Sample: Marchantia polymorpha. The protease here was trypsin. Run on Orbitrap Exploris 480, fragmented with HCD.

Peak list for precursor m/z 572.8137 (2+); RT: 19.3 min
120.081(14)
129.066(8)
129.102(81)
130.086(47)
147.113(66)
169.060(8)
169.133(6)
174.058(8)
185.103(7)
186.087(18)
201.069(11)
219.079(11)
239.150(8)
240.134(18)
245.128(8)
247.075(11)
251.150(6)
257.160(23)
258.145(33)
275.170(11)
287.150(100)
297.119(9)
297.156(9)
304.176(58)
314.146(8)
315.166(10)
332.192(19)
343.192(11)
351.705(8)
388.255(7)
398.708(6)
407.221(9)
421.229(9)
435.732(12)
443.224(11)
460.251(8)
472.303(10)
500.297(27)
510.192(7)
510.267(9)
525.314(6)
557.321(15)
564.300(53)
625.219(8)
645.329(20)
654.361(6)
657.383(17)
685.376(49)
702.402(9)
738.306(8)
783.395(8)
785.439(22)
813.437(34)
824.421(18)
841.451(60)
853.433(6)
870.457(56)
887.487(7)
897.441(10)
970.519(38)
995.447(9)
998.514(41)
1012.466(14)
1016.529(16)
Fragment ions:
Imm-F	120.081
y1-H2O+	129.102
y1-NH3+	130.086
y1+	147.113
int. GQ	186.087
y2-H2O+	257.160
y2-NH3+	258.145
y2+	275.170
b2-NH3+	287.150
b2+	304.176
int. GQQ	314.146
y3-NH3+	315.166
y3+	332.192
b6++	343.192
b7-NH3++	398.708
b7++	407.221
y8++	421.229
b8++	435.732
y4-NH3+	443.224
y4+	460.251
a4+	472.303
b4+	500.297
int. PVGQQ	510.267
b5+	557.321
precursor-NH3++	564.300
y6+	645.329
a6+	657.383
b6+	685.376
a7+	785.439
b7+	813.437
y8-NH3+	824.421
y8+	841.451
b8-NH3+	853.433
b8+	870.457
a9+	970.519
b9+	998.514
Candidates, best first:
  FRPVGQQGQK (confident, 99%)
Modified residues: none
Precursor mass error: -1.8 ppm
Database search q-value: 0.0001
From protein: Eukaryotic translation initiation factor 3 subunit G (AXG93_2789s1210, A0A176W9G2)
Residues: 104-113
Observed mass: 1143.613 Da
Residues the ladder does not order: F1-R2, P3-V4
Further peaks fit a co-eluting peptide: MDNEEHLQK/2 at m/z 572.26, with b2+ 247.075, y3+ 388.255, y4+ 525.314, y6+ 783.395, y7+ 897.441, y8+ 1012.466